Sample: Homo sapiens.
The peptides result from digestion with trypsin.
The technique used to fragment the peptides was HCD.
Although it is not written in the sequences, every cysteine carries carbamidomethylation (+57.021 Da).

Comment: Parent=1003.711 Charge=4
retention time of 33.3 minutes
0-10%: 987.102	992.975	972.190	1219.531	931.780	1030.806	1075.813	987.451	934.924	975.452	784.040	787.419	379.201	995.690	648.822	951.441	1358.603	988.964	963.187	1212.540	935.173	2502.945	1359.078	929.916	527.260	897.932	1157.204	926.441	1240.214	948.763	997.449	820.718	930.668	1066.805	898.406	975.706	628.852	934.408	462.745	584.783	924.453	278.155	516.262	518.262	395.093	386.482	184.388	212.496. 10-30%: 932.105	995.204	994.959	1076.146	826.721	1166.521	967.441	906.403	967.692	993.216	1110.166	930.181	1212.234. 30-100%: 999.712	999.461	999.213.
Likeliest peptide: NPFTETREEDVTDEHGEREPFAEKDEHTGIHTMK
Match confidence: 90%
Modifications: none; Formula: C169H255N49O63S; Explained intensity: 56%; Protein match: Protein FAM9A (FAM9A, Q8IZU1); Location: 86-119; Observed mass: 4010.815 Da
Peak labels: 278.155 -> y2; 379.201 -> y3; 516.262 -> y4; 787.419 -> y7; 462.745 -> y8++; 527.260 -> y9++; 584.783 -> y10++; 648.822 -> y11++; 826.721 -> y21+++; 931.780 -> y24+++; 975.452 -> b8; 1219.531 -> b10; 1358.603 -> b23++; 948.763 -> b24+++; 987.102 -> b25+++; 1075.813 -> b27+++; 518.262 -> y9-H2O++; 926.441 -> y16-H2O++; 1166.521 -> y20-NH3++; 999.213 -> parent-H2O++++; 999.461 -> parent-NH3++++; 999.712 -> parent-NH3++++ 13C; 1076.146 -> b27+++ 13C